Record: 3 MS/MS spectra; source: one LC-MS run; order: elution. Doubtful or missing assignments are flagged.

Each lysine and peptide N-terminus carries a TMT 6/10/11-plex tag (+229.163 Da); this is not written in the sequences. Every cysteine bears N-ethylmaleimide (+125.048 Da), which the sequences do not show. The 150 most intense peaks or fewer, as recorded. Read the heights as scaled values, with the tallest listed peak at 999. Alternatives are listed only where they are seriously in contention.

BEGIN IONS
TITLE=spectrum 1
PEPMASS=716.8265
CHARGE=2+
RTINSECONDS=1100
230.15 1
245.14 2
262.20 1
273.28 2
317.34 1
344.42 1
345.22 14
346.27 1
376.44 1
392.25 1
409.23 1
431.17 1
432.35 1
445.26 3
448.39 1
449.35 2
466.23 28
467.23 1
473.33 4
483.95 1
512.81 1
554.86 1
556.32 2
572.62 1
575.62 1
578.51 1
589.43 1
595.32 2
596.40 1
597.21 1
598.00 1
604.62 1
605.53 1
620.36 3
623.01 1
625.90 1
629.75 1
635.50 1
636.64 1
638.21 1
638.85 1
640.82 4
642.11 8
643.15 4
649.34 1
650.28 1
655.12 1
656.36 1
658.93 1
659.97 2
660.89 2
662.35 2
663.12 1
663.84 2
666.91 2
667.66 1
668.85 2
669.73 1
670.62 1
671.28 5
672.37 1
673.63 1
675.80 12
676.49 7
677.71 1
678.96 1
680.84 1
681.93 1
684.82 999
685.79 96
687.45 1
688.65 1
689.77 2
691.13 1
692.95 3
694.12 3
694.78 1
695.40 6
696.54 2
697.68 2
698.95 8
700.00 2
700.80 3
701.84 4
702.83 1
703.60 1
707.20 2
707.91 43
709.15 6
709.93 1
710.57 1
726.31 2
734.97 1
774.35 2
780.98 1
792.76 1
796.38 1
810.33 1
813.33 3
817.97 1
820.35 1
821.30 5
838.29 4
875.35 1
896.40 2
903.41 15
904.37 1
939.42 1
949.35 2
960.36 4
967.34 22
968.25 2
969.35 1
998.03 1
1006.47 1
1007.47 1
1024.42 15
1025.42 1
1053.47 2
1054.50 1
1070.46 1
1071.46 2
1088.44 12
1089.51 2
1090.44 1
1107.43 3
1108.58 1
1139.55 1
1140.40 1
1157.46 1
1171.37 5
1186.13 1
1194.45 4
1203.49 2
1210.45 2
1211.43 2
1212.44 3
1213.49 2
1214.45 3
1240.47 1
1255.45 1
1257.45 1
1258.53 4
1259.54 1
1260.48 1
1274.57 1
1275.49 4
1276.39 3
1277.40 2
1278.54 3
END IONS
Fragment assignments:
466.23  y4
967.34  b6
707.91  parent-18^2+
467.23  y4 isotope
968.25  b6 isotope
Call: DQM(+15.99)SMEGFSR
Assignment confidence: 0.45
Alternative assignments: DQMSM(+15.99)EGFSR (0.40)
The fragments leave the site open.
Protein's organism: Mus musculus

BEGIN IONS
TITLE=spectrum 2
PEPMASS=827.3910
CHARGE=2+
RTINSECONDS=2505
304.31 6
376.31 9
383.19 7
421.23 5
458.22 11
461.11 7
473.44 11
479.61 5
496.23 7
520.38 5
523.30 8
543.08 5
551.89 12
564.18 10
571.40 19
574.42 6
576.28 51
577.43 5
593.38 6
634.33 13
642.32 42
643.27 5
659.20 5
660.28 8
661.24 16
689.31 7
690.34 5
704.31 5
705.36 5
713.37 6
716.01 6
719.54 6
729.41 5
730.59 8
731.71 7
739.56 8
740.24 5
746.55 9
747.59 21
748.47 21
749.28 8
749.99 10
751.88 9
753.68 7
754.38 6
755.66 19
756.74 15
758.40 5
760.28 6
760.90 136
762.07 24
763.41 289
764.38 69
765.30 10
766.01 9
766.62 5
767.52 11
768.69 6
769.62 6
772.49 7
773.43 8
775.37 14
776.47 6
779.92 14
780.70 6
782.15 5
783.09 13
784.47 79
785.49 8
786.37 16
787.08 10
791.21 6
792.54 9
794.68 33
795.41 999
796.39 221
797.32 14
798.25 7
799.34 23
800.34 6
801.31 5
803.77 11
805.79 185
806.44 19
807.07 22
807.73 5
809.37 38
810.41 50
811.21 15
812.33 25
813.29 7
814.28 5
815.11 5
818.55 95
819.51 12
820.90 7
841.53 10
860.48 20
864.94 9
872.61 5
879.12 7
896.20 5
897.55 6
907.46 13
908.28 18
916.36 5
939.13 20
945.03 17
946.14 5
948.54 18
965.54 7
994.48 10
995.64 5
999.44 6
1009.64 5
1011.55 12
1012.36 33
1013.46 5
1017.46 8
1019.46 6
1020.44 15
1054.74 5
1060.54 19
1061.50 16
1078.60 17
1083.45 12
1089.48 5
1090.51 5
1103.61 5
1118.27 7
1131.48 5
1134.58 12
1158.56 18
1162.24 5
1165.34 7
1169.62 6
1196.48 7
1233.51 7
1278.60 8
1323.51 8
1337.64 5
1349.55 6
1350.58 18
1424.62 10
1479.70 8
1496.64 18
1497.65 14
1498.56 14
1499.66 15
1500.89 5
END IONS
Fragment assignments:
784.47  y6
1012.36  y8 +PM
642.32  b3 +CLA
818.55  parent-18^2+
643.27  b3 isotope
785.49  y6 isotope
1013.46  y8 isotope
Call: CLAPMM(+15.99)SEVM(+15.99)R
Assignment confidence: 0.65
Alternative assignments: CLAPM(+15.99)M(+15.99)SEVMR (0.15); CLAPM(+15.99)MSEVM(+15.99)R (0.10)
The fragments leave the site open.
Protein's organism: Mus musculus

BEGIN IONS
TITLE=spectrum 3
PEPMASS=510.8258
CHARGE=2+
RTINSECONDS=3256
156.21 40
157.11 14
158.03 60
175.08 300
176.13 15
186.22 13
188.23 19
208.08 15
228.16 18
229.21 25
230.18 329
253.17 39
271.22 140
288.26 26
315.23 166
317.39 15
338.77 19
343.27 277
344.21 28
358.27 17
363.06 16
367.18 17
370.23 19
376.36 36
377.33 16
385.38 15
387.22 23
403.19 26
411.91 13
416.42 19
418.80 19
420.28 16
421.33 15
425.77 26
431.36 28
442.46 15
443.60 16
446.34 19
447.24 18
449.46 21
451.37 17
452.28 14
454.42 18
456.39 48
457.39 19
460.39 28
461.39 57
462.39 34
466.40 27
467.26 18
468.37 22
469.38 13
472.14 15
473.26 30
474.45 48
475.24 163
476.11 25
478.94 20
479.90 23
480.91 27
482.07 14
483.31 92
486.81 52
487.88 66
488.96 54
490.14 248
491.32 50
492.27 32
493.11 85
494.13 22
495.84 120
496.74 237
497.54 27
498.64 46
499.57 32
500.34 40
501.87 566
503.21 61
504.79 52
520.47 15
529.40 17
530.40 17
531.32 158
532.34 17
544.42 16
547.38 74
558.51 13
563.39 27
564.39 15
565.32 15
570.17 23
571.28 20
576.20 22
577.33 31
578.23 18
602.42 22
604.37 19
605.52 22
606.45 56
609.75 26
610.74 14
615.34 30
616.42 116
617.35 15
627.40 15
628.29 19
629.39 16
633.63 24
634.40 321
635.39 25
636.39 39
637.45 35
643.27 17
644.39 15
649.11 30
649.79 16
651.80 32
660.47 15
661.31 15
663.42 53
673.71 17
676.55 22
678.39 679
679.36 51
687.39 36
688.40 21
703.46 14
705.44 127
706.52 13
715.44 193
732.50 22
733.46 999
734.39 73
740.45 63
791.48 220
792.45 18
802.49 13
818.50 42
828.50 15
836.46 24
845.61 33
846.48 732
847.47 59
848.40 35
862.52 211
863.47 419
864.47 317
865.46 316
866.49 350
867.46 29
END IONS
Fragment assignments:
175.08  y1 +R
288.26  y2 +L
387.22  y3 +V
531.32  y5 +GS
678.39  y6 +F
343.27  b1 +L
547.38  b3 +FG
634.40  b4 +S
733.46  b5 +V
846.48  b6 +L
271.22  y2-17
616.42  b4-18
715.44  b5-18
315.23  a1
705.44  a5
501.87  parent-18^2+
532.34  y5 isotope
617.35  b4-18 isotope
635.39  b4 isotope
679.36  y6 isotope
734.39  b5 isotope
847.47  b6 isotope
Call: LFGSVLR
Assignment confidence: 0.99
Alternative assignments: nothing close
Error: +3.9 ppm
Matched intensity: 46%
Cleavages seen: 6 of 6
Protein's organism: Mus musculus
Order not shown by the fragments: none

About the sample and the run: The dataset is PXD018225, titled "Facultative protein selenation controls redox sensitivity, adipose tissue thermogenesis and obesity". Origin (species): Mus musculus. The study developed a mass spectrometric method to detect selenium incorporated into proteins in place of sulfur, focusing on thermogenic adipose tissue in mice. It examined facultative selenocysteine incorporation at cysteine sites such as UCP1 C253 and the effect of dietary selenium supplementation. Digestion enzyme: trypsin. For these measurements the instrument was LTQ Orbitrap Velos and fragmentation was done by CID. The fragment scans are low resolution (about ±0.5 m/z).